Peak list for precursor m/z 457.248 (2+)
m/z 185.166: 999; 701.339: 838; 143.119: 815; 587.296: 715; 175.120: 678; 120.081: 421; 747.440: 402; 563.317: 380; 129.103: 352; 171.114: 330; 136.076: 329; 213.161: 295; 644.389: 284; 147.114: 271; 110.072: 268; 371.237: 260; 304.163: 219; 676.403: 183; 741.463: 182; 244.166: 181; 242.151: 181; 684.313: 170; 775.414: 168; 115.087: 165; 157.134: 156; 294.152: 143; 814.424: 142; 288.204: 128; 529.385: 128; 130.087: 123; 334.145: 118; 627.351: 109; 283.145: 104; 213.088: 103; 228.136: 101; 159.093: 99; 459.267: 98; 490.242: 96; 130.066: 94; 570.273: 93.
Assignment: VINPWER, 0.90 / VLNPWER, 0.10
Modifications: none
Molecular formula: C42H64N12O11
Matched intensity: 42%
Order not fixed by the main ion series: none
Peaks accounted for for the leading candidate:
| m/z | ion |
|---|---|
| 159.093 | W immonium |
| 175.120 | y1 |
| 185.166 | a2 |
| 213.161 | b2 |
| 228.136 | int. IN |
| 294.152 | y4++ |
| 304.163 | y2 |
| 490.242 | y3 |
| 570.273 | y4-NH3 |
| 587.296 | y4 |
| 684.313 | y5-NH3 |
| 701.339 | y5 |
| 814.424 | y6 |

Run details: The protease used was trypsin. Fragmentation | HCD.